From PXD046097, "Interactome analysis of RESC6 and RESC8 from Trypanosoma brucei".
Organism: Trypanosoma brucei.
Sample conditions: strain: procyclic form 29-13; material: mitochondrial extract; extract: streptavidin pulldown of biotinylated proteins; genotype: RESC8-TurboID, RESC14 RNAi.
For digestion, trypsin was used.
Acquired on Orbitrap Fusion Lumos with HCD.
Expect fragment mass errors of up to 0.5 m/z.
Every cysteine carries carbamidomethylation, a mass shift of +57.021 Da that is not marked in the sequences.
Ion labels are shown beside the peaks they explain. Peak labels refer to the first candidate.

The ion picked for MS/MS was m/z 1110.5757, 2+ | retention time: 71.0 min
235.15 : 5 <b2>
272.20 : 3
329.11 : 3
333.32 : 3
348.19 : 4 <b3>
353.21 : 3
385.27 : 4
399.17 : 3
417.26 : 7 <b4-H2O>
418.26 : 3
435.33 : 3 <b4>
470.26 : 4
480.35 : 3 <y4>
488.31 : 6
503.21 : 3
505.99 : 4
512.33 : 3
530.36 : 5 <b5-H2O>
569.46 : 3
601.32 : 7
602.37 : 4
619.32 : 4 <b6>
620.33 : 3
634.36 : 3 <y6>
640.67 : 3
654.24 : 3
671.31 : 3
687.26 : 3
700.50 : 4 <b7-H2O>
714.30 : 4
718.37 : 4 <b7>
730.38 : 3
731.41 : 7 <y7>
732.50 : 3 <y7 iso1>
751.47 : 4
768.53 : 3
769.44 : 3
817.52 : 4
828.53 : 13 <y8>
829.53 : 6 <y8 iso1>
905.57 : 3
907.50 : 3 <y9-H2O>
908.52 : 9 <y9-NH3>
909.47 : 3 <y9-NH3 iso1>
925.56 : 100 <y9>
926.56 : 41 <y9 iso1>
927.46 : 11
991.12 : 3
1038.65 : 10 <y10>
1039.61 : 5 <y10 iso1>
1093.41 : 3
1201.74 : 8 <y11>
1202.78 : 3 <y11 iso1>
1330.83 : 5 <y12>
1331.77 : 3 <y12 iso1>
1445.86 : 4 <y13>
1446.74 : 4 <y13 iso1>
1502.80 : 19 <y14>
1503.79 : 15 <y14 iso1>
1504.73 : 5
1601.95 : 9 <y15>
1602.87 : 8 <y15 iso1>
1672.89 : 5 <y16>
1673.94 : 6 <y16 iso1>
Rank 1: SFISLAVGDEYLPPPPGGTFR
Probability: 99%
Mass error: +4.8 ppm | Intensity explained: 74% | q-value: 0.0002 | From protein: Cilia-and flagella-associated protein 96 (Tb11.01.4030, Q382W0) | Residues: 47-67 | Protein's organism: Trypanosoma brucei | Neutral mass: 2219.137 Da | Order not shown by the fragments: S1-F2, P16-G17, G18-R21